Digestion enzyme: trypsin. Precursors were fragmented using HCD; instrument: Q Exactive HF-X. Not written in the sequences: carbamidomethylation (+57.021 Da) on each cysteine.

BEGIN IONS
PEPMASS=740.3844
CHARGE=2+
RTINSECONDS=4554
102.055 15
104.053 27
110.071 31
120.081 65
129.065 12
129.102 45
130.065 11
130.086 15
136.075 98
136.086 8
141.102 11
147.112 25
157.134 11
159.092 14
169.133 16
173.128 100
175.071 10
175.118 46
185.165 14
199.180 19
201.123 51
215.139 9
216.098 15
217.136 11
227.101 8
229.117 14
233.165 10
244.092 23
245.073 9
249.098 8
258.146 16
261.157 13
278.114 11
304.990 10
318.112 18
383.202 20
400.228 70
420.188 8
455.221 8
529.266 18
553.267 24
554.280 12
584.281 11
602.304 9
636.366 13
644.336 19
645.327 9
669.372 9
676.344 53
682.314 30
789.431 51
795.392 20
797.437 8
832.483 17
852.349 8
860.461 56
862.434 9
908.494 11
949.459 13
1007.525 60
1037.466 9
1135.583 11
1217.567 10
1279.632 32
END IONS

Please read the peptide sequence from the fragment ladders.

The precursor is at m/z 740.3844, its charge is 2+, and its neutral mass is 1478.754 Da.

The y ions, taken from the C-terminus, build up from water plus a proton (19.018):
y1 175.118: +156.100 = R
y? 400.228: +225.110 = tentatively P + Q, order unknown
y? 529.266: +129.038 = E
y? 676.344: +147.078 = F
y? 789.431: +113.087 = L/I
y? 860.461: +71.030 = A
y? 1007.525: +147.064 = F
y? 1135.583: +128.058 = Q
y? 1279.632: +144.049 = tentatively G + S, order unknown
Going from the last y ion to the whole peptide (MH+): 200.13 = tentatively L/I + S, or T + V, order unknown

Series: b; read from: N-terminus; start: a proton (1.007):
b2 201.123: +200.116 = tentatively L/I + S, or T + V, order unknown
b3 258.146: +57.023 = G

Between the cleavages of b 258.146 and y 1135.583, by the precursor mass: 87.04 = S

The steps fix [gap 200.116]GSQFALFE[gap 225.110]R, where a mass stands for residues that they leave open. L = Leu or Ile.

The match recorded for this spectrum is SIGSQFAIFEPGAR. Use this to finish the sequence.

- SI: calculated 200.116, observed 200.116
- PGA: calculated 225.111, observed 225.110
Whole peptide: calculated 1478.752 Da, measured 1478.754.

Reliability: almost certain
Identified fragments:
* 102.055 = imm. E
* 120.081 = imm. F
* 129.065 = int GA
* 173.128 = a2
* 175.118 = y1
* 201.123 = b2
* 216.098 = int SQ
* 227.101 = int EP
* 233.165 = int IF-CO
* 258.146 = b3
* 261.157 = int IF
* 383.202 = y4-NH3
* 400.228 = y4
* 420.188 = int GSQF
* 455.221 = b5-H2O
* 529.266 = y5
* 676.344 = y6
* 789.431 = y7
* 860.461 = y8
* 1007.525 = y9
* 1135.583 = y10
* 1217.567 = b12-NH3
* 1279.632 = y12